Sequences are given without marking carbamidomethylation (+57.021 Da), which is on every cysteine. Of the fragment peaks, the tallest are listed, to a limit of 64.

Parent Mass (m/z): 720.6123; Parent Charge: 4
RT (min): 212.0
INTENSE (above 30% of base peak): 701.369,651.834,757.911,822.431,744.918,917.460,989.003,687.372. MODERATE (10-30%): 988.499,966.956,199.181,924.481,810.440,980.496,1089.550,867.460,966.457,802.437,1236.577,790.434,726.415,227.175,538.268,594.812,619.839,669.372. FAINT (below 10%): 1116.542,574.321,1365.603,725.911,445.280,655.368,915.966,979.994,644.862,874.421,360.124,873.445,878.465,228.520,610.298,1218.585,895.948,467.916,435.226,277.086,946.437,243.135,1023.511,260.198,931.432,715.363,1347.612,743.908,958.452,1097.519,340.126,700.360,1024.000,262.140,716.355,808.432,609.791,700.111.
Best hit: RM[Oxidation]ETRGAGVTLNVLEM[Oxidation]TADDLENALK (prob. 99%)
Formula: C118H203N35O44S2
Mass error: +1.3 ppm
Share of listed intensity explained: 50%
Bond coverage: 13 of 25
Stretches of unproven order: R1-T10, D20-L21, N23-A24, L25-K26
Peaks accounted for:
- b13++, 701.369
- b12++, 651.834
- b14++, 757.911
- b15++, 822.431
- y8, 917.460
- y9, 988.499
- y10, 1089.550
- y7, 802.437
- y11, 1236.577
- b10++, 538.268
- b11++, 594.812
- y5, 574.321
- y4, 445.280
- y11-H2O++ M+1, 610.298
- y11-H2O, 1218.585
- b16++, 895.948
- b13+++, 467.916
- internal M[Oxidation]E, 277.086
- internal LE, 243.135
- y2, 260.198
- y12-H2O, 1347.612
- precursor-NH3++++, 716.355
- y11-H2O++, 609.791

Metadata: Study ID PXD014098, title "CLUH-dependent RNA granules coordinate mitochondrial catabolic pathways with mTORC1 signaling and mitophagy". The sample was obtained from Mus musculus. Conditions of this sample: material: primary hepatocytes; genotype: liver-specific Cluh knockout. enzyme=trypsin. Acquired on Q Exactive with HCD.